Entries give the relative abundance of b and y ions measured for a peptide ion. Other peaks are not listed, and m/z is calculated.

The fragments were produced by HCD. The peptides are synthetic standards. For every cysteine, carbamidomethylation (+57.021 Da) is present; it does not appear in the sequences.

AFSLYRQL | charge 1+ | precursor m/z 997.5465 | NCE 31
219.113 17 b2+
260.160 19 y2+
306.145 60 b3+
419.229 25 b4+
582.292 13 b5+
738.393 100 b6+
779.441 15 y6+
866.452 30 b7+

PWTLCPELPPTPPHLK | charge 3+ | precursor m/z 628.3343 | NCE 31
147.113 9 y1+
260.197 5 y2+
284.139 5 b2+
385.187 5 b3+
395.235 8 y7++
397.256 1 y3+
443.761 100 y8++
494.309 2 y4+
498.271 6 b4+
591.361 27 y5+
658.302 32 b5+
692.409 8 y6+
789.462 33 y7+
884.397 31 b7+
886.515 64 y8+
997.481 11 b8+
999.599 2 y9+

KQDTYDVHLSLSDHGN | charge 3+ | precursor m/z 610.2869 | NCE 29
133.061 9 y1+
190.082 11 y2+
257.161 7 b2+
327.141 25 y3+
372.188 6 b3+
442.168 8 y4+
490.233 40 y9++
494.230 93 b8++
529.200 19 y5+
539.767 84 y10++
550.772 28 b9++
594.288 11 b10++
642.284 15 y6+
678.813 6 y12++
694.346 4 b12++
729.316 100 y7+
751.326 67 b6+
751.860 38 b13++
786.850 38 y14++
820.389 6 b14++
842.400 90 y8+
850.394 51 b7+
850.879 25 y15++
979.459 12 y9+
987.453 5 b8+

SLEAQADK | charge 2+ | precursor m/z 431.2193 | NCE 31
147.113 20 y1+
201.123 39 b2+
262.140 21 y2+
330.166 6 b3+
333.177 32 y3+
461.235 12 y4+
532.273 44 y5+
661.315 100 y6+
774.399 2 y7+

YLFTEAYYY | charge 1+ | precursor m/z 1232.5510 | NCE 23
345.145 4 y2+
424.223 6 b3+
525.271 7 b4+
654.313 18 b5+
708.288 5 y5+
725.350 66 b6+
809.335 6 y6+
888.414 100 b7+
956.404 7 y7+
1051.477 65 b8+

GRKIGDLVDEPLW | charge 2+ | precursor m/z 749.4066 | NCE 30
205.097 40 y1+
214.130 3 b2+
318.181 29 y2+
342.225 3 b3+
370.724 3 b7++
415.234 86 y3+
420.259 9 b8++
455.309 6 b4+
477.772 56 b9++
512.330 2 b5+
542.293 35 b10++
544.277 7 y4+
590.820 92 b11++
627.357 26 b6+
647.362 54 b12++
740.441 16 b7+
839.510 35 b8+
871.456 2 y7+
954.537 53 b9+
1083.579 100 b10+
1180.632 1 b11+
1293.716 18 b12+